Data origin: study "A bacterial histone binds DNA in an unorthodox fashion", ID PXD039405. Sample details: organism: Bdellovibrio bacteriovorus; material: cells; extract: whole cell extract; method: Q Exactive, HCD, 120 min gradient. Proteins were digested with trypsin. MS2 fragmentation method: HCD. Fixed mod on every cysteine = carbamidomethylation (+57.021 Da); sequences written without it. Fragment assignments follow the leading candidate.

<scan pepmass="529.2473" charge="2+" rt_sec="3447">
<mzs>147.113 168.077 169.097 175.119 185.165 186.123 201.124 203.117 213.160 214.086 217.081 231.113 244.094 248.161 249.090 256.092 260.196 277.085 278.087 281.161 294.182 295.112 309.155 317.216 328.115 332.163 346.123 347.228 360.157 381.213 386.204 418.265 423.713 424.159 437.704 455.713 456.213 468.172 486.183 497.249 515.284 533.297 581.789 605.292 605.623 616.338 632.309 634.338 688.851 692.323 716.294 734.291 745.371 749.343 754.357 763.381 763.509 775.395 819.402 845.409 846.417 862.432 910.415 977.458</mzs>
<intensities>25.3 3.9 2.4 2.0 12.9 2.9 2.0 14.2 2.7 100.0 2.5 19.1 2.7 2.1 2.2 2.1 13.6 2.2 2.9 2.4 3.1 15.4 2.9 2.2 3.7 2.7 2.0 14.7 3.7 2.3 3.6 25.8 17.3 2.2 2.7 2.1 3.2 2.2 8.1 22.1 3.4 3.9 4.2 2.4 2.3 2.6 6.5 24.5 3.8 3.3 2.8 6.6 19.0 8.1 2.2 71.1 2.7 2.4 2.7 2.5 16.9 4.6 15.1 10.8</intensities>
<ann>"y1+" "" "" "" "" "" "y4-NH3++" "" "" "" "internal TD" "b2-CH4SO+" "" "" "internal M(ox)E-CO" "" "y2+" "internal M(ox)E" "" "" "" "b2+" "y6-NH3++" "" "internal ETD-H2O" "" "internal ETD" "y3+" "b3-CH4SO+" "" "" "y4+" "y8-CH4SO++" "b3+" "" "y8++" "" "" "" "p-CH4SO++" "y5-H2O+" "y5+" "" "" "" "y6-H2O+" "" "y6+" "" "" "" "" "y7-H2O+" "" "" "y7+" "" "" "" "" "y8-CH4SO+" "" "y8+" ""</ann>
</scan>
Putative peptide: FM(ox)ETDASLK (secure, 99%)
Modified residues: oxidation on M2; Theoretical neutral mass: 1056.4798 Da; Matched intensity: 57%; Bonds covered: 8 of 8; Species: Bdellovibrio bacteriovorus; Order not shown by the fragments: none